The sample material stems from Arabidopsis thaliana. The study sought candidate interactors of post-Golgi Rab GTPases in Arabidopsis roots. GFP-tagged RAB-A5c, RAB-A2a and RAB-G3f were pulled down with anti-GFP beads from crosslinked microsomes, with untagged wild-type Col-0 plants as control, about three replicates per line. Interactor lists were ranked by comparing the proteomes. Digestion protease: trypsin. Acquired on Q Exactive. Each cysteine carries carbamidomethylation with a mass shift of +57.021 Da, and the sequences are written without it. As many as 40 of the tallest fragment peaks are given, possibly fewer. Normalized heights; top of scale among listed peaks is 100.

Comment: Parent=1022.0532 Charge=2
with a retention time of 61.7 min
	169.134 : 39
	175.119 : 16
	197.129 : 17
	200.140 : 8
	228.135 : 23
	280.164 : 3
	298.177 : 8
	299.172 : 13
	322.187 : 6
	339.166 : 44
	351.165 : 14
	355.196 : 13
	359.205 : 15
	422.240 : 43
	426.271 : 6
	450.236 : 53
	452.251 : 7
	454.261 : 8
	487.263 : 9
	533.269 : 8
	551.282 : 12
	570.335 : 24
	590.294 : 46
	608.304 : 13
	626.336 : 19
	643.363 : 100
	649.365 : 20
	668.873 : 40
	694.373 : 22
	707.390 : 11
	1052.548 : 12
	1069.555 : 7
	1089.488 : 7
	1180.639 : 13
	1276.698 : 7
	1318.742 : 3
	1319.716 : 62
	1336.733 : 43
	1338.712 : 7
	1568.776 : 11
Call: (pyro)-QAAPVTGVPVAPTLDQRPSR [90%]
Modifications: cyclisation to pyroglutamate on the N-terminus
Molecular formula: C89H147N27O28
Monoisotopic mass: 2042.0909 Da
Intensity explained: 69%
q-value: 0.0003
Measured neutral mass: 2042.092 Da
Labelled peaks: 643.363: y5, 1319.716: y12-NH3, 450.236: b5, 590.294: b7-H2O, 1336.733: y12, 422.240: a5, 668.873: y12++, 169.134: int(PV-CO), 626.336: y5-NH3, 197.129: int(PV), 175.119: y1, 359.205: y3, 351.165: b4, 608.304: b7, 355.196: int(PVTG), 1052.548: y9-NH3, 551.282: b6, 533.269: b6-H2O, 298.177: int(PVT), 280.164: int(PVT-H2O)